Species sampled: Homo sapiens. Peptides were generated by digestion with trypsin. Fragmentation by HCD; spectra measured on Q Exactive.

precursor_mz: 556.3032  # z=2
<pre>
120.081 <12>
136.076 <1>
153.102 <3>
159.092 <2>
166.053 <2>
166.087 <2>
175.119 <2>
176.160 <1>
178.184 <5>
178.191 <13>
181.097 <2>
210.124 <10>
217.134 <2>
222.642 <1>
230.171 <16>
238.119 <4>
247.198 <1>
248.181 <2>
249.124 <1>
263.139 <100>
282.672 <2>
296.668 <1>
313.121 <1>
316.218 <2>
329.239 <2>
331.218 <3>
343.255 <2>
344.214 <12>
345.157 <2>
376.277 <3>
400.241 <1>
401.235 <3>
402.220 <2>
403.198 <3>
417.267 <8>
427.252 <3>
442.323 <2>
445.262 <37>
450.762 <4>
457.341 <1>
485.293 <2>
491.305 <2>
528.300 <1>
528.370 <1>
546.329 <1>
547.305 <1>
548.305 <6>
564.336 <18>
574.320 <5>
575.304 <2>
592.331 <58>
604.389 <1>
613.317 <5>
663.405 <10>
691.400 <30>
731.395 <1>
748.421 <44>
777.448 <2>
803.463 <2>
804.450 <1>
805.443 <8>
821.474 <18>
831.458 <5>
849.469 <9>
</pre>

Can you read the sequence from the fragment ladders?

Given a precursor m/z of 556.3032 and a charge of 2+, the neutral mass equals 1110.592 Da.

The b series goes from the N-terminus, and its starting value is a proton (1.007):
b1 344.214: +343.207 = N with the terminal +229.16
b2 445.262: +101.048 = T
b3 592.331: +147.069 = F
b4 691.400: +99.069 = V
b5 748.421: +57.021 = G
b6 849.469: +101.048 = T
MH+ - H2O - last b ion: 244.12 = a gap that fits F + P, or L/I + M (order open)

Sequence with mass gaps: (+229.16)-NTFVGT[244.12].

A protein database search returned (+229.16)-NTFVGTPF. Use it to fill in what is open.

- PF: calculated 244.121, observed 244.12
Peptide mass: 1110.591 Da (calculated).

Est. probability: 99%
Explained peaks: 166.087 -> y1 +F, 263.139 -> y2 +P, 344.214 -> b1 +(+229.16)-N, 445.262 -> b2 +T, 592.331 -> b3 +F, 691.400 -> b4 +V, 748.421 -> b5 +G, 849.469 -> b6 +T, 403.198 -> y4-H2O, 427.252 -> b2-H2O, 574.320 -> b3-H2O, 575.304 -> b3-NH3, 731.395 -> b5-NH3, 831.458 -> b6-H2O, 316.218 -> a1, 417.267 -> a2, 564.336 -> a3, 663.405 -> a4, 821.474 -> a6, 249.124 -> internal-TF, 120.081 -> imm. F, 230.171 -> whole tag